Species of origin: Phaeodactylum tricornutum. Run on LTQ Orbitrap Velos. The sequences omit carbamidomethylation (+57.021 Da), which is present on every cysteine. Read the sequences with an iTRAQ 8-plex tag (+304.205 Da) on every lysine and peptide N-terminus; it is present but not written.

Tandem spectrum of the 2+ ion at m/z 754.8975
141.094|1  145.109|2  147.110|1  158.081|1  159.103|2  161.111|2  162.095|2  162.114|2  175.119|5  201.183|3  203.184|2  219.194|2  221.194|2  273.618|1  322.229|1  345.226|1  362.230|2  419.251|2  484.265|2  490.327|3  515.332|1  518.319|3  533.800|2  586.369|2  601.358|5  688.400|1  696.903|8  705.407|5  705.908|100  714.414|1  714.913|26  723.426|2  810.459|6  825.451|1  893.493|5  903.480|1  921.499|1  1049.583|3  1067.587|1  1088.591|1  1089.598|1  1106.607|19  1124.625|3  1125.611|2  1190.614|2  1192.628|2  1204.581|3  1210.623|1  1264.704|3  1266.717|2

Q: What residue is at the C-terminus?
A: R = arginine.

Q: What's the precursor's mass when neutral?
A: Mass (neutral) 1507.780 Da, computed as (m/z − 1.00728) × 2.

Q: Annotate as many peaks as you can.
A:
* 175.119 = y1
* 345.226 = y3
* 362.230 = b1
* 419.251 = b2
* 484.265 = b8-H3PO4++
* 490.327 = a3
* 515.332 = y5
* 518.319 = b3
* 533.800 = b9-H3PO4++
* 586.369 = y6
* 601.358 = b4-H3PO4
* 688.400 = b5-H3PO4
* 705.908 = precursor-H3PO4++
* 723.426 = y7
* 810.459 = y8
* 825.451 = b6-H3PO4
* 893.493 = y9-H3PO4
* 1049.583 = y11-H3PO4

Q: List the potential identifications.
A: GGVT(+79.97)SHAAVVAR
Probability: 95%

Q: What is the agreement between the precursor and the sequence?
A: Calculation gives m/z 754.8980, hence an error of -0.7 ppm.

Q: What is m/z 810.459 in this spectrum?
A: m/z 810.459 is identified as y8, representing the last 8 residues (SHAAVVAR), charge 1+.

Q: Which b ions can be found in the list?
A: b1, b2 and b3.